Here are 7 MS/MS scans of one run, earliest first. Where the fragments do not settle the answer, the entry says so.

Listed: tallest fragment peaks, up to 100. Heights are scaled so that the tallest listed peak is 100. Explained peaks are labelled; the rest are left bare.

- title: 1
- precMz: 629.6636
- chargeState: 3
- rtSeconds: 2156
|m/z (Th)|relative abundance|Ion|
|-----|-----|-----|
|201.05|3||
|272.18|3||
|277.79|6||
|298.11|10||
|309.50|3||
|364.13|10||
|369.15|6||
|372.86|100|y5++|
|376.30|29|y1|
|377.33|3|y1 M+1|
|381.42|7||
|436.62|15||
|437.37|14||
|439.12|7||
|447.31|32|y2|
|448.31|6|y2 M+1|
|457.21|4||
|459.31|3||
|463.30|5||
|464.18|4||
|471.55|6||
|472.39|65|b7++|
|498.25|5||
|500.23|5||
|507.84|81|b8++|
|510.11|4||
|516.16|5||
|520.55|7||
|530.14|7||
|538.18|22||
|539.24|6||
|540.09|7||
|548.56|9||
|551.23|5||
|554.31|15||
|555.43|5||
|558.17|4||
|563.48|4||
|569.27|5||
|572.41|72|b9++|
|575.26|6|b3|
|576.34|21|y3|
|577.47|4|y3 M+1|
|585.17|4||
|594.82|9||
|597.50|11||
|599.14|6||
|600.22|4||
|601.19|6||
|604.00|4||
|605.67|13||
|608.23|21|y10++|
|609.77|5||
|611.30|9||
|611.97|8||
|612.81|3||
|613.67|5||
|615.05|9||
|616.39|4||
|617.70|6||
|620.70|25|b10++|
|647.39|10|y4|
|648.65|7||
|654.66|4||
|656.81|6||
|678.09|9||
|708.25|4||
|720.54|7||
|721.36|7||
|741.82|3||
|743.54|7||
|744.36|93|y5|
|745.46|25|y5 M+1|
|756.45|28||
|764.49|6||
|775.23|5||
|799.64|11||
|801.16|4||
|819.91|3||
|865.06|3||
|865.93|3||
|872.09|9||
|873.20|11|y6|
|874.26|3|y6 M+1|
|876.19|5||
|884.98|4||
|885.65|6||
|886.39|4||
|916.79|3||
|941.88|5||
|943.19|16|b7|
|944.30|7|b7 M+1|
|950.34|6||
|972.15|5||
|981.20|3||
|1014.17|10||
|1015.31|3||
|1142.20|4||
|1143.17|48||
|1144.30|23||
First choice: (+229.16)-ESEPQ(+0.98)AAAEPAEAK(+229.16)
Posterior probability: 0.95
Mass error: +0.8 ppm

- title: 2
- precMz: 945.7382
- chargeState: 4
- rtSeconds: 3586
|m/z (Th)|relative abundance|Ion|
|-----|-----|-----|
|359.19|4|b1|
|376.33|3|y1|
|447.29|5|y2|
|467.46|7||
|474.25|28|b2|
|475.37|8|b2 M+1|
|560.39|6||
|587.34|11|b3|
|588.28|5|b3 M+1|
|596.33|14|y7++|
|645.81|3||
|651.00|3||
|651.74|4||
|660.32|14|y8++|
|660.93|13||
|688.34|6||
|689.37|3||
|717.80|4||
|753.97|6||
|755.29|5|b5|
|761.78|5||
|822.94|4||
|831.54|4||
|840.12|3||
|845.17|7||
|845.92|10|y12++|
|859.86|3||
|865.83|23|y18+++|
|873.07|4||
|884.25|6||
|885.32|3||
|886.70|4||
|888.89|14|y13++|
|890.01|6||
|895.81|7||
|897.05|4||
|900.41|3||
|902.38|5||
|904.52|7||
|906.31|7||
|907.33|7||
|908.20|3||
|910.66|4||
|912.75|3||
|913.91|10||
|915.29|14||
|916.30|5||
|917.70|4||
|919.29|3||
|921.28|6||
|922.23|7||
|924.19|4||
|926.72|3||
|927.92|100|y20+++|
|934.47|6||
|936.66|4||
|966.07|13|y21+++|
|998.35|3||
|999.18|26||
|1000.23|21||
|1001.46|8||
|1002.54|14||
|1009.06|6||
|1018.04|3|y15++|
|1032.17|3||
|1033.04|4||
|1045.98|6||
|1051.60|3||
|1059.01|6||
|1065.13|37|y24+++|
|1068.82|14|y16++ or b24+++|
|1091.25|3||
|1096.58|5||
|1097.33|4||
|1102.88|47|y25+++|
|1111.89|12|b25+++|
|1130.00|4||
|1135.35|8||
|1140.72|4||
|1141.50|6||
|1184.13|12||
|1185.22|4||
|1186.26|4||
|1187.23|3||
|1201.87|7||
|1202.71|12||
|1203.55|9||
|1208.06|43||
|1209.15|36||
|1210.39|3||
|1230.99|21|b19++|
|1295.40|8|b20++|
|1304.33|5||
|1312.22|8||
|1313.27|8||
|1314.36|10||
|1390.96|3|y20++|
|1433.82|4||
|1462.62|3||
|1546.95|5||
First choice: (+229.16)-EDLPAEN(+0.98)GETK(+229.16)TEESPASDEAGEK(+229.16)EAK(+229.16) at M+1
Posterior probability: 0.80
Other candidates: (+229.16)-EDLPAENGETK(+229.16)TEESPASDEAGEK(+229.16)EAK(+229.16) at M+2 - 0.10

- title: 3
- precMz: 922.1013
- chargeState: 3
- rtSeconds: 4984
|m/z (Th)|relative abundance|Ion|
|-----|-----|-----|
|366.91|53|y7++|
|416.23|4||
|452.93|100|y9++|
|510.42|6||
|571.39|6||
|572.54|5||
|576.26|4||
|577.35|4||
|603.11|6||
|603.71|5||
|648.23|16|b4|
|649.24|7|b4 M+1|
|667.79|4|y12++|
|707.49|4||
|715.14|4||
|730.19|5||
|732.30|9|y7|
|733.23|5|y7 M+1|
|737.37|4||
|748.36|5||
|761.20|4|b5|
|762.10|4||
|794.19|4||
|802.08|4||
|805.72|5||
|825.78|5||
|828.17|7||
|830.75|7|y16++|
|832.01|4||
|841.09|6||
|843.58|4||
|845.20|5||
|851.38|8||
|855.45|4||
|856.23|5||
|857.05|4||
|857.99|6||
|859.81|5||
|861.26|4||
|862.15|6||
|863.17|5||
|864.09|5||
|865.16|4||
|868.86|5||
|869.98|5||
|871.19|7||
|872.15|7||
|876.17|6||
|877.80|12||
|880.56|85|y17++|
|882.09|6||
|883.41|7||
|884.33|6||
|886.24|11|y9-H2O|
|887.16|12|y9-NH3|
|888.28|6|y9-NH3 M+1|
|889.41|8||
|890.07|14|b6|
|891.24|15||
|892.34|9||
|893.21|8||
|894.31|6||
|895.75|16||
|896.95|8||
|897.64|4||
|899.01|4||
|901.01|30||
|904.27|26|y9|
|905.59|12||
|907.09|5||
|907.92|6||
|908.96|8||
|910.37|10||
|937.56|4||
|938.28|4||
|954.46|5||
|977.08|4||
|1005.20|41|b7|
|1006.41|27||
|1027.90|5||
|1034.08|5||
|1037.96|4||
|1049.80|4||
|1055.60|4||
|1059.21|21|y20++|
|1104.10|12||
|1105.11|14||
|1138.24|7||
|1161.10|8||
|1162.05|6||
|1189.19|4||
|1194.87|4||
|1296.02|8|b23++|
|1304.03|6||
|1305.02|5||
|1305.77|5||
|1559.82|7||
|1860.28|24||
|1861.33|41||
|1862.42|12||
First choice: (+229.16)-SESDLEDVGPTAEWN(+0.98)GDGSGSLRR
Posterior probability: 0.98
Mass error: +1.2 ppm

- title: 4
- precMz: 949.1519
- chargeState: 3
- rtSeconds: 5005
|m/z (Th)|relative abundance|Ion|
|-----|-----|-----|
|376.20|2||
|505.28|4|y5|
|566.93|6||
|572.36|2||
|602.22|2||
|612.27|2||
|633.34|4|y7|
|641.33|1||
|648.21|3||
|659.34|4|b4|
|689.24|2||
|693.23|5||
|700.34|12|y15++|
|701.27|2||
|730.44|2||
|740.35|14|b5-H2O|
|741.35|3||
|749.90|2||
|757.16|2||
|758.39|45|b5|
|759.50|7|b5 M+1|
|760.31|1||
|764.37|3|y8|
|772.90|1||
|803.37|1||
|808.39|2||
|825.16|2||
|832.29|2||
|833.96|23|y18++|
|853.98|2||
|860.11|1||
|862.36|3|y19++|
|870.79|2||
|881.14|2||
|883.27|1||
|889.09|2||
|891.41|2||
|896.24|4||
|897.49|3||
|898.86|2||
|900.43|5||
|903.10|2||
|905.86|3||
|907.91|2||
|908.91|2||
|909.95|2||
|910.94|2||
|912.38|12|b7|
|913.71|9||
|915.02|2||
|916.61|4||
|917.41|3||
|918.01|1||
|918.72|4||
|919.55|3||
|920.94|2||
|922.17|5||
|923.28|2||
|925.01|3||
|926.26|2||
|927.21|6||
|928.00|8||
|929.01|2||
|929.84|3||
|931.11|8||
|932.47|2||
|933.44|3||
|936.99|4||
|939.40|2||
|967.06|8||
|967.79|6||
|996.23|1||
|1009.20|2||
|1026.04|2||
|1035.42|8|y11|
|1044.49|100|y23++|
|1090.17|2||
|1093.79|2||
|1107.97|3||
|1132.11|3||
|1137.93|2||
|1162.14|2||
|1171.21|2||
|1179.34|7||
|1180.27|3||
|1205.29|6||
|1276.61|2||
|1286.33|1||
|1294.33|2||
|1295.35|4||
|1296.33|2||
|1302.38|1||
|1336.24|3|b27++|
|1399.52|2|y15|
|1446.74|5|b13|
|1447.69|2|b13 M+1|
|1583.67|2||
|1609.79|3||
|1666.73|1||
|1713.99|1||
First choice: (+229.16)-QTISVPGPP(+15.99)GPP(+15.99)GPP(+15.99)GPP(+15.99)GTMGASSGVR
Posterior probability: 0.60

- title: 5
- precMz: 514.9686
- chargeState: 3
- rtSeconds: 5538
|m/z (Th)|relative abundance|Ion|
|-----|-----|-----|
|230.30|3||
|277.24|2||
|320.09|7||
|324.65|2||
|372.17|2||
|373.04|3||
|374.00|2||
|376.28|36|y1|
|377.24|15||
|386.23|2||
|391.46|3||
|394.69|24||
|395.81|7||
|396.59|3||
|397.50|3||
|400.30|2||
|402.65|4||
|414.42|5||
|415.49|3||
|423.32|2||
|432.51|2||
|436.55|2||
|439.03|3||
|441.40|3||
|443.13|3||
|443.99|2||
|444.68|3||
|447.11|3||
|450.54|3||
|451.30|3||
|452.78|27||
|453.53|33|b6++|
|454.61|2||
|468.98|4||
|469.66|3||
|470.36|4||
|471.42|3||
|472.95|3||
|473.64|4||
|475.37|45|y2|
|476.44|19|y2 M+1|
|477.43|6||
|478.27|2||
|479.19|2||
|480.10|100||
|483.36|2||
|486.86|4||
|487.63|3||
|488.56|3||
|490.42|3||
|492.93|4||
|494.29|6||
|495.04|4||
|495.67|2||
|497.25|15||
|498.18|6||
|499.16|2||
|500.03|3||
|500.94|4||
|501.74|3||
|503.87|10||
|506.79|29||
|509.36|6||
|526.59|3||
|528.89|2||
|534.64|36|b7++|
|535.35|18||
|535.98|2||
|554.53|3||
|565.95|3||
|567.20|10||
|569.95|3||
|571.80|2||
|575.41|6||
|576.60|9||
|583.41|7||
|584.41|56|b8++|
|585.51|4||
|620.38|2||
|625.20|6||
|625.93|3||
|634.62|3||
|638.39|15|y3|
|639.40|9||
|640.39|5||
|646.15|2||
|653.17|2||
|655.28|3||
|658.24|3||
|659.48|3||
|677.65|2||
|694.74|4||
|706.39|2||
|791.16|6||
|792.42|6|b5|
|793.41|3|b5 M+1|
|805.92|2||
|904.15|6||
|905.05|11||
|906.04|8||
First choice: (+229.16)-YQGVN(+0.98)LYVK(+229.16)
Posterior probability: 0.95
Mass error: -1.3 ppm

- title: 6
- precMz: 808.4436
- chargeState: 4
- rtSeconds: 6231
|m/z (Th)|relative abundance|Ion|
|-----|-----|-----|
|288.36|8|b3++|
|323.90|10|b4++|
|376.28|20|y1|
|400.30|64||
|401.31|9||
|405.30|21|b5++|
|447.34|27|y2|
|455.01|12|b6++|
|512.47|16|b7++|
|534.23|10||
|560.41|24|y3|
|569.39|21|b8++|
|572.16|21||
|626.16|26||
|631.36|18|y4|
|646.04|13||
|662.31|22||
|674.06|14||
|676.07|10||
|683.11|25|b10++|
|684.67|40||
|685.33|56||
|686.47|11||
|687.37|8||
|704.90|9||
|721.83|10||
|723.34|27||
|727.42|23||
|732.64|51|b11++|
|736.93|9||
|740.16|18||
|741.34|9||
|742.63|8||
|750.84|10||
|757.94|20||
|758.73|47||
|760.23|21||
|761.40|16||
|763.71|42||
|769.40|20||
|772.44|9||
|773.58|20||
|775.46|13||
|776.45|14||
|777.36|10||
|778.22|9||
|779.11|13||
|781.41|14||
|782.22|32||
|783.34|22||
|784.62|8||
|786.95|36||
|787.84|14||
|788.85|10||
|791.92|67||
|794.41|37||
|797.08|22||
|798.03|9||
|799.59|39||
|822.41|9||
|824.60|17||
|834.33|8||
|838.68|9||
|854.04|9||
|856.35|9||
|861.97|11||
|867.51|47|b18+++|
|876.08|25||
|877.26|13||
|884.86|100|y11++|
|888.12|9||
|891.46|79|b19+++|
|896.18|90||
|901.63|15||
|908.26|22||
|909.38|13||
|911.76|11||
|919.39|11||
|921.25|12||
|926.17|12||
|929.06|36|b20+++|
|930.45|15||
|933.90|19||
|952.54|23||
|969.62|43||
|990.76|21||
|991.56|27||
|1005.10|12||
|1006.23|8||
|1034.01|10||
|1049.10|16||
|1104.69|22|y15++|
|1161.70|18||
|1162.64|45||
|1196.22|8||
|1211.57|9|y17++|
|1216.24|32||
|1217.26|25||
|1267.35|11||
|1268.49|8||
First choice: (+229.16)-HHAAYVN(+0.98)NLNVTEEK(+229.16)YQEALAK(+229.16)
Posterior probability: 0.80
Other candidates: (+229.16)-HHAAYVNN(+0.98)LNVTEEK(+229.16)YQEALAK(+229.16) - 0.10

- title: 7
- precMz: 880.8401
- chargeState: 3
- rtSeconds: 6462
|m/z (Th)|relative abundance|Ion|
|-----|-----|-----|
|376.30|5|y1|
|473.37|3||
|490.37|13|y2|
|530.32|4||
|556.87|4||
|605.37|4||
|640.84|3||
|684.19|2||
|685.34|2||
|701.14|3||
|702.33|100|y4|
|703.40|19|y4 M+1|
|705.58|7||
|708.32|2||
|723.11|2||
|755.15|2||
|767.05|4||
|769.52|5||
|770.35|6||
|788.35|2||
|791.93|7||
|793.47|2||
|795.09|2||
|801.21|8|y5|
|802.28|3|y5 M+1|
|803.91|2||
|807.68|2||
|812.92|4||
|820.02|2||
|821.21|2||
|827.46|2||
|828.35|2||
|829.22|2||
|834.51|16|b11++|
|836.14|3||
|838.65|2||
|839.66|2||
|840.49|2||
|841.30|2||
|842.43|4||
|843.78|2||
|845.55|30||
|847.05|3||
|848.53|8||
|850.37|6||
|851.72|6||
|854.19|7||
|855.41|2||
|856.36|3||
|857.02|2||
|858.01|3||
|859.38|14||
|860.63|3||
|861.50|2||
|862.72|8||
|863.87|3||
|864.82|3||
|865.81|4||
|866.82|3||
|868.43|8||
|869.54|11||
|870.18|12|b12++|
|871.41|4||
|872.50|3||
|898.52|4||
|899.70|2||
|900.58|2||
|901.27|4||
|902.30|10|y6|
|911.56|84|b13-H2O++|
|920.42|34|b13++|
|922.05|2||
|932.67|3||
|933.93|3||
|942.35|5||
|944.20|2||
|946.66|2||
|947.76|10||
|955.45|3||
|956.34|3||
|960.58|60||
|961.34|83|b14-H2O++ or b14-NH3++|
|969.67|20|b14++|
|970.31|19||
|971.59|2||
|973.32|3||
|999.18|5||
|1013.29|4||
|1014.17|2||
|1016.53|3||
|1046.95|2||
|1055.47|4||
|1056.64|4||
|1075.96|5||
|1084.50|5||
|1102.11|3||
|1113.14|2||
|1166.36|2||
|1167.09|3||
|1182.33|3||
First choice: (+229.16)-EK(+229.16)LIAPVAEEEATVPN(+0.98)NK(+229.16)
Posterior probability: 0.95
Mass error: -0.2 ppm

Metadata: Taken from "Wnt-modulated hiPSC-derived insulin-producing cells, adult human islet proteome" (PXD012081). Biological source: Homo sapiens. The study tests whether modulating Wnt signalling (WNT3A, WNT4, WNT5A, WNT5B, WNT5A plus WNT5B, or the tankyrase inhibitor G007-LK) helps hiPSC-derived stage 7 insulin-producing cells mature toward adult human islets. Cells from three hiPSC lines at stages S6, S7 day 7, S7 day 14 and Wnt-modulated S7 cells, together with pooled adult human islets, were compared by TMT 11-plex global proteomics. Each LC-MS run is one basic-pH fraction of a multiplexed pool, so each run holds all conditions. Conditions of this sample: run type: fraction series; material: hiPSC-derived pancreatic endocrine cells and adult pancreatic islets (mixed in TMT pool); extract: basic pH reversed-phase peptide fraction. Proteolytic enzyme: trypsin. Setup: Orbitrap Fusion, CID. Expect fragment mass errors of up to 0.5 m/z.